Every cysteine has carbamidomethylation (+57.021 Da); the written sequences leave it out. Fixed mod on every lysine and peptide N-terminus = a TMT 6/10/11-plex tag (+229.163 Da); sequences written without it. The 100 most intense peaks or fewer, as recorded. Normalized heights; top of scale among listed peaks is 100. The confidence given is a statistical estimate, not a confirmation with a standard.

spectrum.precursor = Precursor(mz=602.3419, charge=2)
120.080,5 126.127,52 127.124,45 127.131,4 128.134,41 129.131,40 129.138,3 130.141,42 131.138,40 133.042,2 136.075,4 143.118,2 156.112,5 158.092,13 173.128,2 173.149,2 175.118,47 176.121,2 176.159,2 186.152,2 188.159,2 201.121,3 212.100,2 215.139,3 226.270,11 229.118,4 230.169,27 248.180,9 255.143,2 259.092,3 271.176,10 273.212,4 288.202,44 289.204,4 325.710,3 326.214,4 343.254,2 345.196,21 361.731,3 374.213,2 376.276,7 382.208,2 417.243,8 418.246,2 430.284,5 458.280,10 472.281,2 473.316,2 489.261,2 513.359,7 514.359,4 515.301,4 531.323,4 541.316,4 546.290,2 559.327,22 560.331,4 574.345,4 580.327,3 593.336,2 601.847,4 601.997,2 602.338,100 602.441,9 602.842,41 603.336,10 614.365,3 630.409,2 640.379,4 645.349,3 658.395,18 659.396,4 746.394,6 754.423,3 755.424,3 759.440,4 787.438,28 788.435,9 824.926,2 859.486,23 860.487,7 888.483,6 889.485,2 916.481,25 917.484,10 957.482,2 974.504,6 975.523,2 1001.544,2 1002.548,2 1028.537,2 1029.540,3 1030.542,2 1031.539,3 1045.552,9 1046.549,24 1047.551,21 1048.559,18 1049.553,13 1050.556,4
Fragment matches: 175.118 y1+; 288.202 y2+; 417.243 y3+; 546.290 y4+; 645.349 y5+; 859.486 y7+; 345.196 b1+; 458.280 b2+; 559.327 b3+; 658.395 b4+; 787.438 b5+; 916.481 b6+; 158.092 y1-NH3+; 271.176 y2-NH3+; 541.316 b3-H2O+; 640.379 b4-H2O+; 430.284 a2+; 759.440 a5+; 888.483 a6+; 593.336 precursor-H2O++; 602.338 precursor++; 173.128 internal TV-CO; 201.121 internal TV; 215.139 internal LT; 229.118 internal VE; 259.092 internal EE; 230.169 intact tag; 126.127 reporter ion; 127.124 reporter ion; 127.131 reporter ion; 128.134 reporter ion; 129.131 reporter ion; 129.138 reporter ion; 130.141 reporter ion; 131.138 reporter ion; 176.121 y1+ 13C; 289.204 y2+ 13C; 418.246 y3+ 13C; 560.331 b3+ 13C; 602.842 precursor++ 13C; 659.396 b4+ 13C; 788.435 b5+ 13C; 860.487 y7+ 13C; 889.485 a6+ 13C; 917.484 b6+ 13C
Leading candidate: DLTVEELR
Confidence: near certain, 99%
Mods: only the fixed ones
Chemical formula: C49[13C]4H91N12[15N]O18
Matched intensity: 75%
Backbone bonds with an ion: 7 of 7
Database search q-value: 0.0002
Protein's organism: Homo sapiens
Observed mass: 1202.669 Da
Stretches of unproven order: none

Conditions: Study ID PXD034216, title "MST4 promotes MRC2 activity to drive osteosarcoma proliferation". This sample is of Homo sapiens origin. Proteolysis was carried out with trypsin. How were the spectra acquired? On Orbitrap Fusion, using HCD.